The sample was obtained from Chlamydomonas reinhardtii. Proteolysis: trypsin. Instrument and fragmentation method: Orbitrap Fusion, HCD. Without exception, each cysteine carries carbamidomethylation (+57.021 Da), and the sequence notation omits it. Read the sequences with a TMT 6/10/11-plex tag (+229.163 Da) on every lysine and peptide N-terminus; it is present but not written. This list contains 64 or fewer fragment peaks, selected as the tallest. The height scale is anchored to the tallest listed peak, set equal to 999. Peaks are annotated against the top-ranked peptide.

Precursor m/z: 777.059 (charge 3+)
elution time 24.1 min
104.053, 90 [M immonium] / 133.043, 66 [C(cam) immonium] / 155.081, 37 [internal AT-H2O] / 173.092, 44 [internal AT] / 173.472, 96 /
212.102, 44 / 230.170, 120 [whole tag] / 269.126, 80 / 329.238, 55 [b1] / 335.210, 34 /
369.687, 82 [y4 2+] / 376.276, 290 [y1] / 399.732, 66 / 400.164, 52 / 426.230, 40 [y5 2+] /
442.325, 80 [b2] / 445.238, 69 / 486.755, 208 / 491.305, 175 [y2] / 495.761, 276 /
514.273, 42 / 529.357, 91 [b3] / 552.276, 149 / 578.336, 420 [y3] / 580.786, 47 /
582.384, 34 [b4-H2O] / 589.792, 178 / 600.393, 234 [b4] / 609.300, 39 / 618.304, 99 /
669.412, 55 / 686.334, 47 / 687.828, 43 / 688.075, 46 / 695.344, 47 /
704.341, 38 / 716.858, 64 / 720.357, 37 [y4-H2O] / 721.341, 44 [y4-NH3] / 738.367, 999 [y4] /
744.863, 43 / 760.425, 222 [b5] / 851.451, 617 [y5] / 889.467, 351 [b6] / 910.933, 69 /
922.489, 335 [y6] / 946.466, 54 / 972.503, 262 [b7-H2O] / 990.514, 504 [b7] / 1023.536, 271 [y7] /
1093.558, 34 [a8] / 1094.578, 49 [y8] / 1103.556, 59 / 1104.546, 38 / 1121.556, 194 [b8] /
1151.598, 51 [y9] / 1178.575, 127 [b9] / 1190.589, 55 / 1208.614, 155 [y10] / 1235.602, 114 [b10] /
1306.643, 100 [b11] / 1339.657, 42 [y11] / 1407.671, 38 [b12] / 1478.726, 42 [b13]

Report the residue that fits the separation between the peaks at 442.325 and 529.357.
Difference 87.032, in line with serine (S) (residue mass 87.032).

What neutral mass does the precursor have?
2328.155 Da, from (m/z − 1.00728) × 3.

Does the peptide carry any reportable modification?
Nope.

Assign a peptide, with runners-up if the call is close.
1. VLSACETMGGATAICSDK, probability 0.99

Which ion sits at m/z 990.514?
The peak at m/z 990.514 is assigned to b7, which represents the first 7 residues (VLSACET), charge 1+.

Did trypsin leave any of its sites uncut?
Missed sites: 0.